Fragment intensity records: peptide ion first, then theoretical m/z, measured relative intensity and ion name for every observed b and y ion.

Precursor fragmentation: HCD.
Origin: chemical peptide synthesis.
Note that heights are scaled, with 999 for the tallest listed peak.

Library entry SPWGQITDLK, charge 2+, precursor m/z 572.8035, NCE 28
(147.113 197) <y1>,(185.092 418) <b2>,(260.197 719) <y2>,(359.211 6) <y6^2>
(371.171 237) <b3>,(375.224 103) <y3>,(428.193 86) <b4>,(476.271 179) <y4>
(480.761 331) <y8^2>,(529.287 999) <y9^2>,(556.251 101) <b5>,(589.356 184) <y5>
(669.336 95) <b6>,(717.414 133) <y6>,(770.383 25) <b7>,(774.436 966) <y7>
(885.410 303) <b8>,(960.515 728) <y8>,(998.494 41) <b9>,(1057.568 12) <y9>

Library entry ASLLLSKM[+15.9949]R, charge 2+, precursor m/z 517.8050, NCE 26
(159.076 81) <b2>,(175.119 107) <y1>,(272.160 305) <b3>,(322.154 84) <y2>
(325.686 64) <y5^2>,(382.228 382) <y6^2>,(385.245 362) <b4>,(438.770 464) <y7^2>
(450.249 84) <y3>,(482.286 263) <y8^2>,(498.329 89) <b5>,(537.281 803) <y4>
(650.365 999) <y5>,(763.449 458) <y6>,(876.534 97) <y7>

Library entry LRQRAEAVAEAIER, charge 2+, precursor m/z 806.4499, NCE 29
(175.119 999) <y1>,(270.192 90) <b2>,(488.283 366) <y4>,(554.352 47) <b4>
(562.812 50) <b10^2>,(625.389 55) <b5>,(654.873 50) <b12^2>,(671.857 100) <y12^2>
(719.394 381) <b13^2>,(754.432 124) <b6>,(858.468 121) <y8>,(1058.548 115) <y10>
(1124.617 174) <b10>,(1437.781 587) <b13>

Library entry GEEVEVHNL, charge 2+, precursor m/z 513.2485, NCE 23
(132.102 23) <y1>,(187.071 983) <b2>,(246.145 44) <y2>,(306.161 42) <y5^2>
(316.114 698) <b3>,(383.204 295) <y3>,(415.182 255) <b4>,(420.217 196) <y7^2>
(482.272 341) <y4>,(544.225 97) <b5>,(611.315 999) <y5>,(643.293 74) <b6>
(710.383 795) <y6>,(780.352 56) <b7>,(839.426 925) <y7>,(894.395 44) <b8>

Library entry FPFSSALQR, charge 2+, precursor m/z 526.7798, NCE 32
(175.119 69) <y1>,(245.128 440) <b2>,(287.669 2) <y5^2>,(303.178 32) <y2>
(331.185 2) <y6^2>,(392.197 47) <b3>,(404.719 23) <y7^2>,(416.262 61) <y3>
(453.246 999) <y8^2>,(479.229 23) <b4>,(487.299 97) <y4>,(566.261 5) <b5>
(574.331 269) <y5>,(637.298 6) <b6>,(661.363 958) <y6>,(750.382 4) <b7>
(808.431 991) <y7>,(878.441 2) <b8>,(905.484 176) <y8>